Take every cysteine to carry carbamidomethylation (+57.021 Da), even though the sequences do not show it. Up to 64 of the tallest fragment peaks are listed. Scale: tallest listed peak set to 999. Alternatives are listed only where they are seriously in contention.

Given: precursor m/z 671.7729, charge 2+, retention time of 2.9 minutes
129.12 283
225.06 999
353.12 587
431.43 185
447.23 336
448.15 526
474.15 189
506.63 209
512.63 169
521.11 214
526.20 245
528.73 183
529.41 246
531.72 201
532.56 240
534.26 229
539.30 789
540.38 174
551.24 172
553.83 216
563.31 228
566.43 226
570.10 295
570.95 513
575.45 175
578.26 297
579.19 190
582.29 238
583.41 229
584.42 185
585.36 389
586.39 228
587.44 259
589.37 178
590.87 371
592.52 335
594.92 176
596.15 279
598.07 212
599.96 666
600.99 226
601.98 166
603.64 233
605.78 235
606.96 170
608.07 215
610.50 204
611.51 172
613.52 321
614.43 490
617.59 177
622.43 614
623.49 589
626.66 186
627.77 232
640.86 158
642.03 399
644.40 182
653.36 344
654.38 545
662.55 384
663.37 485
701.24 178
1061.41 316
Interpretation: SGHGSCDHGICR [fairly high, 95%]
Calculated monoisotopic mass: 1341.5303 Da
Precursor mass error: +0.7 ppm
Explained intensity: 13%
Protein match: Reelin (RELN, P78509)
Location: 1038-1049
Measured neutral mass: 1341.531 Da
Termini: one end was not made by the enzyme
Assigned peaks:
129.12 283 <n/a>
225.06 999 <n/a>
353.12 587 <n/a>
431.43 185 <n/a>
447.23 336 <n/a>
448.15 526 <y3>
474.15 189 <n/a>
506.63 209 <n/a>
512.63 169 <n/a>
521.11 214 <n/a>
526.20 245 <n/a>
528.73 183 <n/a>
529.41 246 <n/a>
531.72 201 <n/a>
532.56 240 <n/a>
534.26 229 <n/a>
539.30 789 <n/a>
540.38 174 <n/a>
551.24 172 <n/a>
553.83 216 <n/a>
563.31 228 <n/a>
566.43 226 <n/a>
570.10 295 <n/a>
570.95 513 <n/a>
575.45 175 <n/a>
578.26 297 <n/a>
579.19 190 <n/a>
582.29 238 <n/a>
583.41 229 <n/a>
584.42 185 <n/a>
585.36 389 <n/a>
586.39 228 <n/a>
587.44 259 <n/a>
589.37 178 <n/a>
590.87 371 <n/a>
592.52 335 <n/a>
594.92 176 <n/a>
596.15 279 <n/a>
598.07 212 <n/a>
599.96 666 <y10++>
600.99 226 <n/a>
601.98 166 <n/a>
603.64 233 <n/a>
605.78 235 <n/a>
606.96 170 <n/a>
608.07 215 <n/a>
610.50 204 <n/a>
611.51 172 <n/a>
613.52 321 <n/a>
614.43 490 <n/a>
617.59 177 <n/a>
622.43 614 <n/a>
623.49 589 <n/a>
626.66 186 <n/a>
627.77 232 <n/a>
640.86 158 <n/a>
642.03 399 <y5>
644.40 182 <n/a>
653.36 344 <n/a>
654.38 545 <n/a>
662.55 384 <precursor-H2O++>
663.37 485 <n/a>
701.24 178 <b7>
1061.41 316 <y9>

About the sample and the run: Sample species: Homo sapiens. The sample: material: cerebrospinal fluid; clinical group: non-pregnant. The protease here was trypsin. Instrument: Orbitrap Fusion Lumos, HCD. Fragment masses are of low resolution, good to about 0.5 m/z.